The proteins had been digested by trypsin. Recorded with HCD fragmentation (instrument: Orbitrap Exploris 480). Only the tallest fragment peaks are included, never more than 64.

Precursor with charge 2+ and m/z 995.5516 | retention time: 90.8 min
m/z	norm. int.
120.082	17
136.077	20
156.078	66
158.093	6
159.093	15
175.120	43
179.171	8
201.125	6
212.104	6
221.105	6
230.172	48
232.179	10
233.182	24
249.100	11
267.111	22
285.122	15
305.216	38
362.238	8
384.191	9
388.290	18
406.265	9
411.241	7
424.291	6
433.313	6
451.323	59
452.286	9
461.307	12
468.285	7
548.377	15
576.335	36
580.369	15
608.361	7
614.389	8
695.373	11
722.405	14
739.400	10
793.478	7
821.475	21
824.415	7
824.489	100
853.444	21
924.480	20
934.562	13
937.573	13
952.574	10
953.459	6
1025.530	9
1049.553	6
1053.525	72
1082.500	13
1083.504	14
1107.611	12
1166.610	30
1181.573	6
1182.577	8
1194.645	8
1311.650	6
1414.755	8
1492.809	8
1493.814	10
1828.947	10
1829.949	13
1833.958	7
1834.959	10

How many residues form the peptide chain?
12 residues long.

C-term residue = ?
K = lysine.

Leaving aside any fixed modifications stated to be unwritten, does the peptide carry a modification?
The answer is yes: a TMTpro tag on the N-terminus and a TMTpro tag on K12.

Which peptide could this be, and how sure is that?
(tmtpro)-GVDYNAEIPFEK(tmtpro) [99%]

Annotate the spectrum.
  120.082 imm F
  136.077 imm Y
  305.216 whole tag
  362.238 b1
  433.313 a2
  451.323 y1
  461.307 b2
  576.335 b3
  580.369 y2
  739.400 b4
  824.489 y4
  853.444 b5
  924.480 b6
  937.573 y5
  1025.530 a7
  1053.525 b7
  1166.610 b8
  1414.755 y9

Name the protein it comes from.
Cell division cycle 5-like protein (Cdc5l, Q6A068), residues 207 to 218; it is shared, with other genes numbering 5.

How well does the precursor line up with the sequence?
The computed m/z is 995.5425; the error is therefore +9.1 ppm.

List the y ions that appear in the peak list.
y1, y2, y4, y5 and y9.

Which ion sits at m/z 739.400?
The identity of the m/z 739.400 peak is b4: the first 4 residues (GVDY), charge 1+.